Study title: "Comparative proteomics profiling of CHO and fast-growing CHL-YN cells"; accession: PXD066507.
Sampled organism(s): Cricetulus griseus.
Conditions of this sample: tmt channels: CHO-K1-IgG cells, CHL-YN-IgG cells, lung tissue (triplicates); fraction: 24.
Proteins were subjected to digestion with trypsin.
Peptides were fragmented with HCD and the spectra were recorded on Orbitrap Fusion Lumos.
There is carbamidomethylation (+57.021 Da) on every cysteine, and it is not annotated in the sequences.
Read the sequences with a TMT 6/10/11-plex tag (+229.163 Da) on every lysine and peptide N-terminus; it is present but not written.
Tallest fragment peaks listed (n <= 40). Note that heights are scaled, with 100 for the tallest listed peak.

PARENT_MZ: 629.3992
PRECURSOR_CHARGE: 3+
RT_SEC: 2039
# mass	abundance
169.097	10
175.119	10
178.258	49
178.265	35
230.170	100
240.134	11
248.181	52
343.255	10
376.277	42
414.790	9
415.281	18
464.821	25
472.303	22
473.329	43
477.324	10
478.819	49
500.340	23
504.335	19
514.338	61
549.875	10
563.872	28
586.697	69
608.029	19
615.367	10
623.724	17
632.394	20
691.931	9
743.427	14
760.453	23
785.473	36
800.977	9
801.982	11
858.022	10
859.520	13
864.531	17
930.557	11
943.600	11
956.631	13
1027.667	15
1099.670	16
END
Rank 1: LKQQAVQQQK [0.99]
Monoisotopic mass: 1885.1718 Da
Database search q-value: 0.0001
Precursor neutral mass: 1885.176 Da
Labelled peaks: y1 376.277, y2 504.335, y3 632.394, y4 760.453, y5 859.520, y6 930.557, b1 343.255, b3++ 414.790, b4 956.631, b4++ 478.819, b5 1027.667, b5++ 514.338, b6++ 563.872, b8++ 691.931, y3-NH3 615.367, y4-NH3 743.427, precursor-NH3+++ 623.724, precursor++ 943.600, cleaved tag 230.170